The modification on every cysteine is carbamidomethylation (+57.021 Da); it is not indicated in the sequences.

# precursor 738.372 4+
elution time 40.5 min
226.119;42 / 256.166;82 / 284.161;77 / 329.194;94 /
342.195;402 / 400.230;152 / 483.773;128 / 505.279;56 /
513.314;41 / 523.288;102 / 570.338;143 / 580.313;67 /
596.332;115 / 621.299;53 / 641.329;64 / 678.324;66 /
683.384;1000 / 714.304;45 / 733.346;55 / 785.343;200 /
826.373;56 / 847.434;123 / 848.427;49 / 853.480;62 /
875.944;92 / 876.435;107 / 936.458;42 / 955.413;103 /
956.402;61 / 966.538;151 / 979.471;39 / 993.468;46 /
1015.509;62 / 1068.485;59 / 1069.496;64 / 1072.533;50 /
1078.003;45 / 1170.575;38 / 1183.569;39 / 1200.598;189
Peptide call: GPTGPIGPP(ox)GPAGQP(ox)GDKGEGGAP(ox)GLP(ox)GIAGPR
How sure: 0.35
Fragment matches: GPA internal (226.119) | P(ox)GL internal (284.161) | y3 (329.194) | y7++ (342.195) | y4 (400.230) | y10++ (483.773) | b6-H2O (505.279) | y5 (513.314) | b6 (523.288) | y6 (570.338) | b7 (580.313) | y7 (683.384) | b10 (847.434) | y9 (853.480) | y19++ (875.944) | y10 (966.538) | b12 (1015.509) | b25-NH3++ (1069.496) | b13 (1072.533) | b25++ (1078.003) | b14-NH3 (1183.569) | b14 (1200.598)

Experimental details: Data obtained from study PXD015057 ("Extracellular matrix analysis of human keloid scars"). The origin of the sample is Homo sapiens. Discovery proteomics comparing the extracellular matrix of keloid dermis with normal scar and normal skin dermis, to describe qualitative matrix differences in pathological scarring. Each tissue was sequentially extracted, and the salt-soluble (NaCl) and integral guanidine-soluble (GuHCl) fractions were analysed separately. Protein cleavage by trypsin. Mass spectrometer: Q Exactive.